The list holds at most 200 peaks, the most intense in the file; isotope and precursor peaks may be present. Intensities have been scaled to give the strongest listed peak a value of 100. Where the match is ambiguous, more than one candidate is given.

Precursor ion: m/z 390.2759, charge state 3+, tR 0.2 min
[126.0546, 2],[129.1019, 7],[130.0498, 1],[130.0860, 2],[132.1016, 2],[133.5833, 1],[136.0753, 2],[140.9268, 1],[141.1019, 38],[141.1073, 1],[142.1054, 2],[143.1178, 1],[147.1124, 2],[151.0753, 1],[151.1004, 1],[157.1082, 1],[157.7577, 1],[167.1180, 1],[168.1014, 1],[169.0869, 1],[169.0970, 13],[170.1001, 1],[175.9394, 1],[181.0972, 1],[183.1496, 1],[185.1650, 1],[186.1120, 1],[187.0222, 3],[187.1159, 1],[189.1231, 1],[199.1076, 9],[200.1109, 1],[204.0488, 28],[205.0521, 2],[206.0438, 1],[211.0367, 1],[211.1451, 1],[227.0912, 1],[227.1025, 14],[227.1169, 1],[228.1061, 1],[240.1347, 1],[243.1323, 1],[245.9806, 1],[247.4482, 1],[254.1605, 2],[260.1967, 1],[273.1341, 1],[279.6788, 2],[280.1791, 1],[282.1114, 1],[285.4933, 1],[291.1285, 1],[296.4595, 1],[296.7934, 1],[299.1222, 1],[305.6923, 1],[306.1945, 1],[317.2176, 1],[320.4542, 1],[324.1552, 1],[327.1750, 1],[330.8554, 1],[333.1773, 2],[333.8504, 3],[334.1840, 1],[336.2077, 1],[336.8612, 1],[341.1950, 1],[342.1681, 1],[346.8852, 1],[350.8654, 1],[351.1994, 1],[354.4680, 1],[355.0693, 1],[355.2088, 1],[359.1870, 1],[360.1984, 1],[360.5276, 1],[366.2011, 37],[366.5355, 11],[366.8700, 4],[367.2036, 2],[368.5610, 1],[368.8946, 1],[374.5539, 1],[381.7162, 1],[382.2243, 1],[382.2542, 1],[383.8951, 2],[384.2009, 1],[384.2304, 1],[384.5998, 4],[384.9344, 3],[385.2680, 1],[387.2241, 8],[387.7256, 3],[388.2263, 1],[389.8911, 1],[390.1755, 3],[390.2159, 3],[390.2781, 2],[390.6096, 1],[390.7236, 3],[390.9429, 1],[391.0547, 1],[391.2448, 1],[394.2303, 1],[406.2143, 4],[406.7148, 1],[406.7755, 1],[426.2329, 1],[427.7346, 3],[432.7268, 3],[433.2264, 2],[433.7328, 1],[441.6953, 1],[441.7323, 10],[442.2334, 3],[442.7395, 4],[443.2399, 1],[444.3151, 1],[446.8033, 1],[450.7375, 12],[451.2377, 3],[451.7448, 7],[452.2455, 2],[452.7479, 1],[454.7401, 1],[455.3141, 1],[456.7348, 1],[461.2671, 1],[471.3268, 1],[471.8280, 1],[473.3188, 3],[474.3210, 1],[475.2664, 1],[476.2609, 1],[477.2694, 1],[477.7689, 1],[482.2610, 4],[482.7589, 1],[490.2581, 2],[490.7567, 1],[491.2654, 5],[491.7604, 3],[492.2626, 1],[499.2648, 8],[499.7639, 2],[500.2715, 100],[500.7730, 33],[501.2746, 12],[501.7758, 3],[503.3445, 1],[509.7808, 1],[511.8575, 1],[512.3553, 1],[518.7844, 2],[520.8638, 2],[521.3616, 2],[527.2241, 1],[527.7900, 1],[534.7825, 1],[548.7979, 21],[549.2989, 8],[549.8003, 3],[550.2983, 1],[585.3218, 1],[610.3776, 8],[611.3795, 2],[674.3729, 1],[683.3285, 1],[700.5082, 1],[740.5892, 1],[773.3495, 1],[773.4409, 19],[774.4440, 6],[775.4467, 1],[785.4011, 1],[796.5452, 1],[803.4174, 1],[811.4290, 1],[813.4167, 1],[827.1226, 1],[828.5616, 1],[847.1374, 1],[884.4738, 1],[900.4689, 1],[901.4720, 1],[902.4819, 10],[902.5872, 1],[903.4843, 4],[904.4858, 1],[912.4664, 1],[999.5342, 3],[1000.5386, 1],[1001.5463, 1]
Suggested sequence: KVLQKKAILK
Reliability: 90%
Modified residues: none | Precursor mass error: -0.7 ppm | Matched intensity: 6% | Protein match: Serine/threonine-protein kinase Sgk1 (SGK1, O00141) | Taxon: Homo sapiens | Measured neutral mass: 1167.806 Da
Fragment ions: 129.1019 (y1-H2O+) | 130.0860 (y1-NH3+) | 147.1124 (y1+) | 211.1451 (b2-NH3+) | 260.1967 (y2+) | 384.5998 (parent-NH3+++) | 384.9344 (parent-NH3+++ 13C) | 385.2680 (parent-NH3+++ 13C2) | 390.2781 (parent+++) | 390.6096 (parent+++ 13C) | 390.9429 (parent+++ 13C2) | 444.3151 (y4+) | 446.8033 (b8-NH3++) | 455.3141 (b8++) | 471.3268 (y8++) | 471.8280 (y8++ 13C) | 503.3445 (b9-NH3++) | 511.8575 (b9++) | 512.3553 (b9++ 13C) | 520.8638 (y9++) | 521.3616 (y9++ 13C) | 700.5082 (y6+) | 796.5452 (b7+) | 828.5616 (y7+)
Likely interfering peptide: APPEYHRKAV [z=3] - 169.0970 (b2+) | 189.1231 (y2+) | 317.2176 (y3+) | 473.3188 (y4+) | 610.3776 (y5+) | 773.4409 (y6+) | 902.4819 (y7+) | 999.5342 (y8+)

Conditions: The biological material was derived from Homo sapiens. The sample: strain: LP-1; material: cell line MHC class I immunopeptides; extract: sequential acetonitrile elution (mix). Protease treatment was omitted before the peptides were measured. Acquisition: HCD on Q Exactive.